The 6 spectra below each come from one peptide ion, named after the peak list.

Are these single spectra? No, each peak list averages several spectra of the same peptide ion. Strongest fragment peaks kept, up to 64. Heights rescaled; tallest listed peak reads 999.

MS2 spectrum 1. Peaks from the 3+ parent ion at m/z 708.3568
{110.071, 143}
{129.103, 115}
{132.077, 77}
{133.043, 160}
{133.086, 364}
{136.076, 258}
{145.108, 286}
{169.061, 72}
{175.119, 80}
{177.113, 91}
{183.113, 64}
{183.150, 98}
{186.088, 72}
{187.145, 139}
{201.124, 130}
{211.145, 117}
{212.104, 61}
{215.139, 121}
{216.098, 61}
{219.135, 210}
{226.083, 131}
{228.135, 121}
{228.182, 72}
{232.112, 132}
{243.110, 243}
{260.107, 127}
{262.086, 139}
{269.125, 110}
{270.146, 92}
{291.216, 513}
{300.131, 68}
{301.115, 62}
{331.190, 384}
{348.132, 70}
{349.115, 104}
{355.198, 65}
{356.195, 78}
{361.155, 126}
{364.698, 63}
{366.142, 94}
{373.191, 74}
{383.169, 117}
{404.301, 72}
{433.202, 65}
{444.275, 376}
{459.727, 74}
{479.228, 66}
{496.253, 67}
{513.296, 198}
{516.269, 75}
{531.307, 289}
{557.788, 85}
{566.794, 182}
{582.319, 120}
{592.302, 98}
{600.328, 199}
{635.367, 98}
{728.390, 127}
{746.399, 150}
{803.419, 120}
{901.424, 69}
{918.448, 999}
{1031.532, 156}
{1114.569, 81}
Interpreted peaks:
219.14 y2+
331.19 b1+
444.28 b2+
531.31 b3+
746.40 b5+
803.42 b6+
918.45 b7+
1031.53 b8+
201.12 y2-H2O+
513.30 b3-H2O+
600.33 b4-H2O+
728.39 b5-H2O+
901.42 b7-NH3+
1114.57 b9-H2O+
300.13 internal NQG
301.12 internal QGD
356.20 internal LNQ
361.16 internal TC(+57.02)V
373.19 internal C(+57.02)VL
133.04 Imm-C(cam)
145.11 tag ion
Match: (+144.10)-WISSQGDITC(+57.02)VLNQGTIS
Est. probability: 90%
Intensity explained: 46%

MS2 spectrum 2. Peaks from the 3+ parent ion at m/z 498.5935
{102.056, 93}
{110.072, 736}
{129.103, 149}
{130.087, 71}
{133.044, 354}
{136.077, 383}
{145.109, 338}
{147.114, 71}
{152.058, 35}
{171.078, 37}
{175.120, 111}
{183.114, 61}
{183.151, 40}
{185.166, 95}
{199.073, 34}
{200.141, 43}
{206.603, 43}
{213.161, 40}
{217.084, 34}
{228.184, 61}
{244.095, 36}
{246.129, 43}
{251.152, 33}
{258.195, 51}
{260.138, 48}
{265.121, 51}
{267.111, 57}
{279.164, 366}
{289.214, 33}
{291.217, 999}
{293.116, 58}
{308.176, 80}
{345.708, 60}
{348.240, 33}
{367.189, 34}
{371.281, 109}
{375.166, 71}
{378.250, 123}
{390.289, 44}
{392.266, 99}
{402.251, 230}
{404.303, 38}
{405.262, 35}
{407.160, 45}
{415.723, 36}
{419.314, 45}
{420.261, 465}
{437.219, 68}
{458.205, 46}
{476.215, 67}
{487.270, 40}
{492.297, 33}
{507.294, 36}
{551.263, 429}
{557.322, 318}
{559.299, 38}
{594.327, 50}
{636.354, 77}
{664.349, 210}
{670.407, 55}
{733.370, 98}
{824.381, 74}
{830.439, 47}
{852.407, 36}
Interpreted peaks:
291.22 y1+
420.26 y2+
557.32 y3+
279.16 y3++
670.41 y4+
830.44 y5+
415.72 y5++
308.18 b1+
437.22 b2+
551.26 b3+
664.35 b4+
824.38 b5+
402.25 y2-H2O+
636.35 a4+
244.10 internal EN
251.15 internal IH
267.11 internal HE
102.06 Imm-E
110.07 Imm-H
133.04 Imm-C(cam)
136.08 Imm-Y
145.11 tag ion
Match: (+144.10)-YENIC(+57.02)IHEK(+144.10)
Est. probability: 99%
Intensity explained: 70%

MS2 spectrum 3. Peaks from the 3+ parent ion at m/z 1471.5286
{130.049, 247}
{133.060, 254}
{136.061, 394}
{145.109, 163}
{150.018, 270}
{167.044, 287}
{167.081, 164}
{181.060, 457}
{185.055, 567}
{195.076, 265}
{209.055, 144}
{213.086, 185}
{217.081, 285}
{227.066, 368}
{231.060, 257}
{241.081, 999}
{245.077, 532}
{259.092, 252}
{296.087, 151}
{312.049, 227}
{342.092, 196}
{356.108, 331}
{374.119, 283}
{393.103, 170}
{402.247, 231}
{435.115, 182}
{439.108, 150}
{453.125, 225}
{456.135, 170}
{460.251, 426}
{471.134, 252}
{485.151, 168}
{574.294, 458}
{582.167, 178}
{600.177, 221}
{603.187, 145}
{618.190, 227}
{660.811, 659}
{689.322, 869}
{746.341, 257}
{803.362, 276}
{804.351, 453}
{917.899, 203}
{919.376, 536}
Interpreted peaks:
133.06 y1+
460.25 b3+
574.29 b4+
689.32 b5+
804.35 b6+
919.38 b7+
660.81 b9++
746.34 b11++
803.36 b12++
917.90 b14++
231.06 y2-NH3+
603.19 y5-H2O+
356.11 internal DEE-H2O
374.12 internal DEE
145.11 tag ion
Match: (+144.10)-VSENDDDEK(+144.10)GNNNDDENDNDDS(+79.97)NDEEELDEEEDDN
Est. probability: 90%
Intensity explained: 41%

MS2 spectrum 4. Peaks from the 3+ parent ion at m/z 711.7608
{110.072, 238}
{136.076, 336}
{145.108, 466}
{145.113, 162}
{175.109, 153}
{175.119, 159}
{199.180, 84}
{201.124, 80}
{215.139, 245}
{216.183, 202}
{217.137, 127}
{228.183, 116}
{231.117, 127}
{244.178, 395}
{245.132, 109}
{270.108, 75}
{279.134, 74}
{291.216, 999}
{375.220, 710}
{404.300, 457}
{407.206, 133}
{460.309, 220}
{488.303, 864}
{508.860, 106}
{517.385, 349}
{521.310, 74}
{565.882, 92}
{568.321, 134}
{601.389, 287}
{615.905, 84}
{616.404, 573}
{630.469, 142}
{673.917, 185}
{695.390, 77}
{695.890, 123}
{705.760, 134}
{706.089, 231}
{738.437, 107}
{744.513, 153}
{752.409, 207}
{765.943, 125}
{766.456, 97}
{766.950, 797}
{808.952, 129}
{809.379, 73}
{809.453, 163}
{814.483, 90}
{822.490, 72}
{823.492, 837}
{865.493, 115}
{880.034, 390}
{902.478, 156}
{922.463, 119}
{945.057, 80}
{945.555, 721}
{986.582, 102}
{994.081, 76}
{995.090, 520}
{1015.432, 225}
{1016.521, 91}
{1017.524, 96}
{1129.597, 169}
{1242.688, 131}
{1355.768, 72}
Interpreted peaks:
291.22 y1+
404.30 y2+
517.39 y3+
630.47 y4+
744.51 y5+
508.86 y6++
565.88 y7++
616.40 y8++
673.92 y9++
738.44 y10++
766.95 y11++
823.49 y12++
880.03 y13++
945.56 y14++
244.18 b1+
375.22 b2+
488.30 b3+
601.39 b4+
902.48 b7+
695.39 b10++
752.41 b11++
808.95 b12++
865.49 b13++
814.48 y12-H2O++
216.18 a1+
460.31 a3+
705.76 precursor-H2O+++
706.09 precursor-NH3+++
217.14 internal MI-CO
245.13 internal MI
145.11 tag ion
695.89 b10++ isotope
809.45 b12++ isotope
Match: (+144.10)-VMIIGEDTNK(+144.10)NILIK(+144.10)
Est. probability: 99%
Intensity explained: 71%

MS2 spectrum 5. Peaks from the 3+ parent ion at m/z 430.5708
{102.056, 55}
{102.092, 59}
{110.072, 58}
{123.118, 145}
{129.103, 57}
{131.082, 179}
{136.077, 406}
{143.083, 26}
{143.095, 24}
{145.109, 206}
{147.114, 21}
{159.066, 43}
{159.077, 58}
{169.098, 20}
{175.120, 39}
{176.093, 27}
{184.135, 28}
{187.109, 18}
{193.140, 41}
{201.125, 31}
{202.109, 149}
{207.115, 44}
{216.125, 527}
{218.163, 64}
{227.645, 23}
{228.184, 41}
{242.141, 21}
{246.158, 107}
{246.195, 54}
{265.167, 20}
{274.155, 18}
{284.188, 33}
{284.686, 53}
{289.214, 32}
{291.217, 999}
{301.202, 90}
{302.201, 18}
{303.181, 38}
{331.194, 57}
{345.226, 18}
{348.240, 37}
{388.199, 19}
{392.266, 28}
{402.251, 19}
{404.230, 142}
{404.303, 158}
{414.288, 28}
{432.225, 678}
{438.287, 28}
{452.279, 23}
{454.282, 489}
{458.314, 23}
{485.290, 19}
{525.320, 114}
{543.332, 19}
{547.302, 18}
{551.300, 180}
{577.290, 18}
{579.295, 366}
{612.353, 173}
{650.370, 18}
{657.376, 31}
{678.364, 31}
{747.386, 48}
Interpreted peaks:
291.22 y1+
454.28 y2+
227.65 y2++
525.32 y3+
612.35 y4+
246.16 b1+
303.18 b2+
432.23 b3+
579.30 b4+
678.36 b5+
747.39 b6-H2O+
218.16 a1+
404.23 a3+
551.30 a4+
650.37 a5+
131.08 internal SA-CO
159.08 internal SA
169.10 internal VS-H2O
187.11 internal VS
102.06 Imm-E
136.08 Imm-Y
145.11 tag ion
Match: (+144.10)-TGEFVSAYK(+144.10)
Est. probability: 99%
Intensity explained: 66%

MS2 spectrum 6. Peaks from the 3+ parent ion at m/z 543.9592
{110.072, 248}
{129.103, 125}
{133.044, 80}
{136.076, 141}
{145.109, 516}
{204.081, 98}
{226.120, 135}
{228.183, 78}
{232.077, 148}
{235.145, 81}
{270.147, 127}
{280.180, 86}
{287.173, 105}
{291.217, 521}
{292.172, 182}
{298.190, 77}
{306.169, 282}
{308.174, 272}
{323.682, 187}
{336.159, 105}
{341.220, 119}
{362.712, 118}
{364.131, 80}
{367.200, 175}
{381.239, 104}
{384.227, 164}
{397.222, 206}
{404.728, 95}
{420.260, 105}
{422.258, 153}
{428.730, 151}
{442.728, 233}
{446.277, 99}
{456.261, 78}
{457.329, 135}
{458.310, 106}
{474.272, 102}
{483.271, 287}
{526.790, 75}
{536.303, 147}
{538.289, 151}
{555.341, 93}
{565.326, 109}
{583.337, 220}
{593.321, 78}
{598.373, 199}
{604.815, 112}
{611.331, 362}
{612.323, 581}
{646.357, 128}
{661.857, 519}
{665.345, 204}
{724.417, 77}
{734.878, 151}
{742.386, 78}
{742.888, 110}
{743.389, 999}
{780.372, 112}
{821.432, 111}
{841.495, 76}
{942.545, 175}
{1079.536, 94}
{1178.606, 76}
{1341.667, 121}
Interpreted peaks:
291.22 y1+
422.26 y2+
536.30 y3+
665.35 y4+
780.37 y5+
526.79 y6++
612.32 y8++
661.86 y9++
308.17 b1+
483.27 b6++
604.82 b8++
280.18 a1+
538.29 precursor-NH3+++
136.08 Imm-Y
145.11 tag ion
Match: (+144.10)-YVGNK(+144.10)DENMK(+144.10)
Est. probability: 99%
Intensity explained: 34%

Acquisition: Sample from Plasmodium falciparum. Fragmentation method: HCD.